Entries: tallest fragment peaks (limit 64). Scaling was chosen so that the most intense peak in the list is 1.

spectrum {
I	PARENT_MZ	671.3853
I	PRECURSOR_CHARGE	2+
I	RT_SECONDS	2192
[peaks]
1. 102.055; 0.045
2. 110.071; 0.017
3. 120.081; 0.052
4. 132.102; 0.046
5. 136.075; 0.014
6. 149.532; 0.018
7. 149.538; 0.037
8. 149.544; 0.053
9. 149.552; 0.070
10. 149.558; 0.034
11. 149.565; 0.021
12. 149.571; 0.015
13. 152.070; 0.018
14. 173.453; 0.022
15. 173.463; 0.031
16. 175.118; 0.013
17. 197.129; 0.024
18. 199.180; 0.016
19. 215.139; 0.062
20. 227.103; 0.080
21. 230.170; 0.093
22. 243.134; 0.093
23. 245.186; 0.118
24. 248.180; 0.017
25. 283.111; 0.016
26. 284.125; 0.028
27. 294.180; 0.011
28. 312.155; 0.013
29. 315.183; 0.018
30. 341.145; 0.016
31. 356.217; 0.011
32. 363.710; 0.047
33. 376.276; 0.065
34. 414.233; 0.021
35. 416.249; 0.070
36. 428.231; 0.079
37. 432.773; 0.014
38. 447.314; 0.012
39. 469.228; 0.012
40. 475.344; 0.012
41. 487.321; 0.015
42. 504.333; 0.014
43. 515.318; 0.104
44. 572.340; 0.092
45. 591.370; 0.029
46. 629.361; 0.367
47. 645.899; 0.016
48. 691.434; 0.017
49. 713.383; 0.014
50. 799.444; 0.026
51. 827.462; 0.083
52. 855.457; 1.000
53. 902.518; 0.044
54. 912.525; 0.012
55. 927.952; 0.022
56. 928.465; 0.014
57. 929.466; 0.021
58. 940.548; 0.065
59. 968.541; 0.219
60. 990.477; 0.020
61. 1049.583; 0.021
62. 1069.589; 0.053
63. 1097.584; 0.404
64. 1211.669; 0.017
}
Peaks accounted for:
imm E	102.06
y1	132.10
EI-CO internal	215.14
PE internal	227.10
intact tag	230.17
EI internal	243.13
y2	245.19
GPE internal	284.13
GGPE internal	341.15
y3-H2O	356.22
b1	416.25
PEIE internal	469.23
b2	515.32
b3	572.34
b4	629.36
a6	827.46
b6	855.46
a7	940.55
b7	968.54
a8	1069.59
b8	1097.58
Call: [+229.1629]-WVGGPEIELI (confidence 99%)
Modifications: a TMT 6/10/11-plex tag on the N-terminus | Elemental formula: C61[13C]4H101N12[15N]O17 | Precursor mass error: +1.3 ppm | Matched intensity: 74% | Bonds covered: 8 of 9 | Protein match: T-complex protein 1 subunit epsilon (CCT5, P48643) | Protein's organism: Homo sapiens | Cleavage: one end was not made by the enzyme | Order not fixed by the main ion series: P5-E6

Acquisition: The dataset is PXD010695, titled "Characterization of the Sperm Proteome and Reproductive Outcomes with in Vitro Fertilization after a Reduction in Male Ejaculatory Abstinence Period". Sample: Homo sapiens. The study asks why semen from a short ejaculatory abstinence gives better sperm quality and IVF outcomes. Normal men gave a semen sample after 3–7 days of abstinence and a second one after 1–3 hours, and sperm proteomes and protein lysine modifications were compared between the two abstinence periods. Recorded for this sample: material: sperm from semen; clinical group: normal. Cleavage enzyme: trypsin. The instrument was Orbitrap Fusion, and the fragmentation method was HCD.